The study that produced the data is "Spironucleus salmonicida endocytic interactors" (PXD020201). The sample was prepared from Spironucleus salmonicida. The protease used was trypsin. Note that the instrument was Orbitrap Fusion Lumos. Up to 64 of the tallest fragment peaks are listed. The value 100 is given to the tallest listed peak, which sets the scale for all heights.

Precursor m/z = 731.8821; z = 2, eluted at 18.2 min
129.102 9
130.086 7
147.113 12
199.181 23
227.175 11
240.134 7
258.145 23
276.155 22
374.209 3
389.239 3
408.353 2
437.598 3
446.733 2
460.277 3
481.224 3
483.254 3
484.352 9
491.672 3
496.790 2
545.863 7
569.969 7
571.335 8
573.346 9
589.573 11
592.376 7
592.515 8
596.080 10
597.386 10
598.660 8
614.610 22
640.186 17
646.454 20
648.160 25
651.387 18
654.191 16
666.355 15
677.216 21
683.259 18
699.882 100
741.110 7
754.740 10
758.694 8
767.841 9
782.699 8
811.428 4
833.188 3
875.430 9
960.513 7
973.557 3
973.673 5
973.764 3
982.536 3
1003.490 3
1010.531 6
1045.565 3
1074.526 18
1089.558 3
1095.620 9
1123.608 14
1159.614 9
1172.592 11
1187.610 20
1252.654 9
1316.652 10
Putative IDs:
1. ILM[+15.9949]ETRDQAIEK (0.99)
Formula: C61H107N17O22S
Theoretical neutral mass: 1461.7497 Da
Precursor error: -0.1 ppm
Bonds covered: 8 of 11
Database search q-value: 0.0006
Protein match: Clathrin heavy chain (SS50377_14164, V6LQ88)
Species: Spironucleus salmonicida
Observed mass: 1461.750 Da
Fragment ions: 129.102 (y1-H2O), 130.086 (y1-NH3), 147.113 (y1), 199.181 (a2), 227.175 (b2), 258.145 (y2-H2O), 276.155 (y2), 374.209 (b3), 389.239 (y3), 460.277 (y4), 699.882 (prec-CH4SO 2+), 811.428 (b7-CH4SO), 875.430 (b7), 960.513 (y8), 1003.490 (b8), 1010.531 (b9-CH4SO), 1074.526 (b9), 1089.558 (y9), 1123.608 (b10-CH4SO), 1159.614 (a10), 1172.592 (y10-CH4SO), 1187.610 (b10), 1252.654 (b11-CH4SO), 1316.652 (b11)